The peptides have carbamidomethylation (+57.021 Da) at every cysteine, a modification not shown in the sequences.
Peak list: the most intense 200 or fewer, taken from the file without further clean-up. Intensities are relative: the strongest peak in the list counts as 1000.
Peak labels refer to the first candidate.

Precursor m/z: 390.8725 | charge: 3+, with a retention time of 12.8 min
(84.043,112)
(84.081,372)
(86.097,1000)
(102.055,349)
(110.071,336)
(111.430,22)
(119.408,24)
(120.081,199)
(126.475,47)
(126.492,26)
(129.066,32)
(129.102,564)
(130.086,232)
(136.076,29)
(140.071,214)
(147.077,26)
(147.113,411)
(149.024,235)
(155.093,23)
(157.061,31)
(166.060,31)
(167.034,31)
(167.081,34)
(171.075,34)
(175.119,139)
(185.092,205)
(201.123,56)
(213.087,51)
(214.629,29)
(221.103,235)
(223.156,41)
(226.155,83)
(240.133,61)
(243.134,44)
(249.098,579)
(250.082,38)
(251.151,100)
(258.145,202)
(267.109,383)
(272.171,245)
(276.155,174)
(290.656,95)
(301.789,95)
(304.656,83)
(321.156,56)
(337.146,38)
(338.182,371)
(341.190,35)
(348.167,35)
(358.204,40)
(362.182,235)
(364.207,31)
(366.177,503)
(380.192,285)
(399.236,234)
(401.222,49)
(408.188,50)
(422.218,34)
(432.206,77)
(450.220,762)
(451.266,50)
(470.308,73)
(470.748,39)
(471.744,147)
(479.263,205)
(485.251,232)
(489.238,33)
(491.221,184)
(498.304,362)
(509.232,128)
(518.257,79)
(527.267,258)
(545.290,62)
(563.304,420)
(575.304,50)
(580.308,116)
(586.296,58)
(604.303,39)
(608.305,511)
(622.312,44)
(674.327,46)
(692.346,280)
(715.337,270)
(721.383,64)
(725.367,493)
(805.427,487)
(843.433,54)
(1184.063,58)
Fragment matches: y1 +K 147.113 | y2 +E 276.155 | y4 +SS 450.220 | y5 +L 563.304 | y6 +E 692.346 | y7 +L 805.427 | y8 2+ +H 471.744 | b3 +VEH 366.177 | b4 +L 479.263 | b4 2+ 240.133 | b5 +E 608.305 | b5 2+ 304.656 | b6 +L 721.383 | y1-H2O 129.102 | y1-NH3 130.086 | y2-H2O 258.145 | y4-H2O 432.206 | y5-H2O 545.290 | y9-H2O 2+ 527.267 | b3-H2O 348.167 | a2 201.123 | a3 338.182 | a4 451.266 | a5 580.308 | int(HL-CO) 223.156 | int(LE) 243.134 | int(EH-H2O) 249.098 | int(HL) 251.151 | int(EH) 267.109 | int(EHL-H2O) 362.182 | int(EHL) 380.192 | int(EHLE) 509.232 | immonium K-NH3 84.081 | immonium L/I 86.097 | immonium E 102.055 | immonium H 110.071
Best hit: VEHLELSSEK (99%)
Modified residues: none
Calculated monoisotopic mass: 1169.5928 Da
Precursor mass error: +2.4 ppm
Matched intensity: 66%
Species: Sordaria macrospora
Another precursor seems to contribute: ETPKETFYR [z=3] - y1 175.119 | y3 485.251 | y4 586.296 | y5 715.337 | y6 843.433

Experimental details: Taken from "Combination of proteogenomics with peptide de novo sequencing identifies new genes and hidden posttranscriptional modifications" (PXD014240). Species of origin: Sordaria macrospora. Conditions of this sample: strain: R19027 (wild type); genotype: wild type; genome: PRJNA391581; material: mycelium; time: 7 days; medium: BMM liquid medium; method: trypsin digestion, pH 8. The sample was digested using trypsin.